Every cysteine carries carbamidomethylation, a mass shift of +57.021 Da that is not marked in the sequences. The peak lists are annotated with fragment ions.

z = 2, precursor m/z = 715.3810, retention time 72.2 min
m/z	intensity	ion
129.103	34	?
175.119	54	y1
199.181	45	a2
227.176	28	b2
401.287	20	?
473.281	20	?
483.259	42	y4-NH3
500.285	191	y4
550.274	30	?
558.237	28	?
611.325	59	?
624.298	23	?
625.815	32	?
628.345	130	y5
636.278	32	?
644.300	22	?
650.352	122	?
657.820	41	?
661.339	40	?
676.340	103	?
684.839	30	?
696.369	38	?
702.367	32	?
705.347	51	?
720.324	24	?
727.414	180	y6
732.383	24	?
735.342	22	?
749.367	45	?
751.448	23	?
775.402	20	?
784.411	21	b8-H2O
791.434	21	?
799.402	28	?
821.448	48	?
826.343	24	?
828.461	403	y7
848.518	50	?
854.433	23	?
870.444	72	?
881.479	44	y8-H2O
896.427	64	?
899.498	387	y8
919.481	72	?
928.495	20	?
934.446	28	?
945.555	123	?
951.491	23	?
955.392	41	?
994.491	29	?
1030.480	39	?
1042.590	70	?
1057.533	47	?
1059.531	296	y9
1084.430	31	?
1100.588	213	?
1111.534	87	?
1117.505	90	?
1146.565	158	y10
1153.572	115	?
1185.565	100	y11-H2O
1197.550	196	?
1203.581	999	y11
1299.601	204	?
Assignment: LLGSCATVQPLDR 99%
Formula: C60H104N18O20S | Calculated monoisotopic mass: 1428.7395 Da | Mass error: +5.6 ppm | Matched intensity: 54% | Backbone bonds with an ion: 9 of 12 | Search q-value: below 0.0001 | From protein: Putative GCN1 (BN1205_024090, A0A0F7UX84) | Residues: 2665-2677 | Taxon: Toxoplasma gondii | Neutral mass: 1428.747 Da | Residues the ladder does not order: P10-D12

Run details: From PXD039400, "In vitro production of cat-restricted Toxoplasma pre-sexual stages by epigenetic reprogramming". The study covers Homo sapiens and Toxoplasma gondii RH. The sample: strain: RH AP2XII-1 mAID / AP2XI-2 mAID; material: infected human foreskin fibroblast cells; genotype: AP2XII-1 and AP2XI-2 conditional double knockdown (auxin-inducible degron); treatment: indole-3-acetic acid (AP2 depletion); time: 48 h; medium: DMEM with 10% fetal bovine serum. Cleavage enzyme: trypsin. Instrument for these spectra: Q Exactive HF.